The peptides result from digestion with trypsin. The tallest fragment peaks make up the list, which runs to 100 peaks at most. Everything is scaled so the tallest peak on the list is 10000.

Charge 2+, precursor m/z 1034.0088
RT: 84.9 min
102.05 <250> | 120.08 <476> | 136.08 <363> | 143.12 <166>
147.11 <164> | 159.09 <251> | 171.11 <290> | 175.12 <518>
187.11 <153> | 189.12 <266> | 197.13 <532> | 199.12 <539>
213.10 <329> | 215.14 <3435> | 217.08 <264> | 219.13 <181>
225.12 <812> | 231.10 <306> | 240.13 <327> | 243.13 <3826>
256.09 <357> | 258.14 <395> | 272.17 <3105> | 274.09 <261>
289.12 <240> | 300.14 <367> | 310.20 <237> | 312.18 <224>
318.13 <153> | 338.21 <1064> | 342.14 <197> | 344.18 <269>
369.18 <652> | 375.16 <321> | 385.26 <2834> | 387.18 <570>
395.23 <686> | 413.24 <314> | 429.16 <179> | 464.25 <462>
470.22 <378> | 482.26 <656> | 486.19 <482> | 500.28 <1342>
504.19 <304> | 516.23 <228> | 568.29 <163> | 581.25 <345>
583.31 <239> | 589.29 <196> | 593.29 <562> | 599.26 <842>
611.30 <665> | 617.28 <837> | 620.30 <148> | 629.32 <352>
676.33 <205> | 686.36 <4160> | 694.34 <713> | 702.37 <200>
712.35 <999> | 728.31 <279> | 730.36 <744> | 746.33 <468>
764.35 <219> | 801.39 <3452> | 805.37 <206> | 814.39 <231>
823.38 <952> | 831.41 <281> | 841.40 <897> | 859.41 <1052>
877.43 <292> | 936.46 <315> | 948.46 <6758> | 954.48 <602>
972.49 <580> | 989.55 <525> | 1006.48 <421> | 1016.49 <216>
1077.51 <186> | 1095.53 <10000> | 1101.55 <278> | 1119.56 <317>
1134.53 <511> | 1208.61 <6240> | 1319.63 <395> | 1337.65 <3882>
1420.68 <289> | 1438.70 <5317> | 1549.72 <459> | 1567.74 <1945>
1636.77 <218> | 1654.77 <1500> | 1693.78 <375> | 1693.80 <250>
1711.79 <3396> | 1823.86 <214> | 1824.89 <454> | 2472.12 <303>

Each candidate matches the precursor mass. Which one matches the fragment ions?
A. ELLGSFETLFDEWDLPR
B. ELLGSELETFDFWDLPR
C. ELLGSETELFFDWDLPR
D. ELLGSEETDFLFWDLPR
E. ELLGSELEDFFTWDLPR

Option C.

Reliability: 99%
Peak labels:
  175.12 y1
  272.17 y2
  385.26 y3
  686.36 y5
  801.39 y6
  948.46 y7
  1095.53 y8
  1208.61 y9
  1337.65 y10
  1438.70 y11
  1654.77 y13
  1711.79 y14
  1824.89 y15
  243.13 b2
  413.24 b4
  629.32 b6
  730.36 b7
  859.41 b8
  972.49 b9
  1119.56 b10
  1567.74 b13
  1077.51 y8-H2O
  1319.63 y10-H2O
  1420.68 y11-H2O
  1636.77 y13-H2O
  1693.78 y14-H2O
  225.12 b2-H2O
  338.21 b3-H2O
  395.23 b4-H2O
  482.26 b5-H2O
  611.30 b6-H2O
  712.35 b7-H2O
  841.40 b8-H2O
  954.48 b9-H2O
  1101.55 b10-H2O
  1549.72 b13-H2O
  102.05 a1
  215.14 a2
  702.37 a7
  831.41 a8
  217.08 SE internal
  231.10 ET internal
  318.13 SET internal
  344.18 TEL internal
  120.08 imm(F)
  159.09 imm(W)